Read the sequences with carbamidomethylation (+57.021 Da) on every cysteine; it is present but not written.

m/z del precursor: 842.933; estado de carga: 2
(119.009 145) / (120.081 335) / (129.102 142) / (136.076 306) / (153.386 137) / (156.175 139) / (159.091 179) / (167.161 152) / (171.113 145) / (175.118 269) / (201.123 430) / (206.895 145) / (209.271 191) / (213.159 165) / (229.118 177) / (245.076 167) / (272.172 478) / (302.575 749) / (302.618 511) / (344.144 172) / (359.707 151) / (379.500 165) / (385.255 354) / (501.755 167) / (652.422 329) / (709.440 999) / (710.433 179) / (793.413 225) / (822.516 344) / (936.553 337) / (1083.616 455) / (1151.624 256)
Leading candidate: DLDEEFNLGPGILPR
How sure: high, 99%
Modifications: none
Elemental formula: C75H117N19O25
Share of listed intensity explained: 55%
Bond coverage: 10 of 14
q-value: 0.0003
From protein: 2-oxoglutarate dehydrogenase, mitochondrial (ASPBRDRAFT_43970, A0A1L9UH99)
Precursor neutral mass: 1683.851 Da
Peak labels: 709.440 y7 | 272.172 y2 | 1083.616 y10 | 201.123 a2 | 385.255 y3 | 822.516 y8 | 936.553 y9 | 120.081 Imm-F | 652.422 y6 | 175.118 y1 | 229.118 b2 | 344.144 b3 | 245.076 int(DE) | 171.113 int(LG)

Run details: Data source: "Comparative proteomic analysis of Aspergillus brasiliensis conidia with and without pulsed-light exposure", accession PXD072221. The specimen is from Aspergillus brasiliensis CBS 101740. Conditions of this sample: strain: CBS 101740; material: conidia; treatment: untreated control; dose: 0 J/cm2. The enzyme used for digestion was trypsin. Acquired on Q Exactive HF.